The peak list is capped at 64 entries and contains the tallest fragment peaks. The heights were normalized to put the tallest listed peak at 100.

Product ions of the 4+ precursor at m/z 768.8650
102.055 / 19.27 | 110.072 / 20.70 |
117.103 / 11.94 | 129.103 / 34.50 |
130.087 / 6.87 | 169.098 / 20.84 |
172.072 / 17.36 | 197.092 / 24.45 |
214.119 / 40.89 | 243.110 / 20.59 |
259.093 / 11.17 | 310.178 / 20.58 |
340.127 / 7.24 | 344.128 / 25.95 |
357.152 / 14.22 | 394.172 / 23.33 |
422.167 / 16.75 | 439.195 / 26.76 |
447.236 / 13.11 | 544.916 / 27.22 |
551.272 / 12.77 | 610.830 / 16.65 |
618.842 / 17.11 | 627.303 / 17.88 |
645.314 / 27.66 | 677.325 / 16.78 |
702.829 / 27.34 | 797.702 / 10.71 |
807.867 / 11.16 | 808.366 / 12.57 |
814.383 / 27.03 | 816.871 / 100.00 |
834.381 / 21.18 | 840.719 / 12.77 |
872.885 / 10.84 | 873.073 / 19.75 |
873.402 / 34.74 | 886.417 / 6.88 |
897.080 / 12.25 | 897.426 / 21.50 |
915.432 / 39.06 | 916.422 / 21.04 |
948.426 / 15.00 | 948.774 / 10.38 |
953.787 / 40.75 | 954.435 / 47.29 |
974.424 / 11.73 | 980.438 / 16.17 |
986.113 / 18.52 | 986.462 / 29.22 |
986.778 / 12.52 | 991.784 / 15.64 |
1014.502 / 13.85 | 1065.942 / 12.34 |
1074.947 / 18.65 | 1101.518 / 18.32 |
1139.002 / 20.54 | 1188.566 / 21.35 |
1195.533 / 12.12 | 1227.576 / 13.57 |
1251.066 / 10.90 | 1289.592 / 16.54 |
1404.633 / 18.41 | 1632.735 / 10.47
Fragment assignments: 816.871 (y14++) | 214.119 (b2) | 953.787 (y25+++) | 915.432 (y7) | 873.402 (y22+++ 13C) | 129.103 (y1-H2O) | 986.462 (b18++) | 645.314 (y11++) | 702.829 (y12++) | 544.916 (y14+++) | 814.383 (y6) | 439.195 (b5-NH3) | 344.128 (int PMD) | 197.092 (b2-NH3) | 897.426 (y7-H2O) | 1188.566 (y10) | 110.072 (imm H) | 243.110 (int GNA) | 310.178 (y2) | 1139.002 (y19++) | 873.073 (y22+++) | 102.055 (imm E) | 1074.947 (y18++) | 1404.633 (y12) | 1101.518 (y9) | 172.072 (int NG) | 677.325 (y5) | 1289.592 (y11) | 991.784 (y26+++) | 357.152 (int NGNA) | 1014.502 (y8) | 447.236 (y3) | 551.272 (y9++) | 808.366 (y14-NH3++) | 1065.942 (y18-H2O++) | 1195.533 (y20++) | 259.093 (int EE) | 807.867 (y14-H2O++) | 1251.066 (y21-NH3++) | 872.885 (y15-NH3++) | 1632.735 (y14) | 130.087 (y1-NH3)
Potential peptides:
1) VNGNAVQLKEEEEPMDTSSVTHTEHYK: 0.99
Modified residues: none
Chemical formula: C129H202N36O49S
Calculated mass: 3071.4142 Da
Error: +5.4 ppm
Share of listed intensity explained: 72%
Bonds covered: 17 of 26
Protein match: Heterogeneous nuclear ribonucleoprotein R (HNRNPR, O43390)
Measured neutral mass: 3071.431 Da

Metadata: The material is from Homo sapiens. Experimental condition: material: cultured cells; method: SILAC triplex (light, medium, heavy), Q Exactive HCD DDA; mixed cell types: embryonic stem cells, embryonic stem cell-derived MSC, bone marrow-derived MSC; extract: chromatin-bound protein fraction; fraction: 3. Fragmentation by HCD.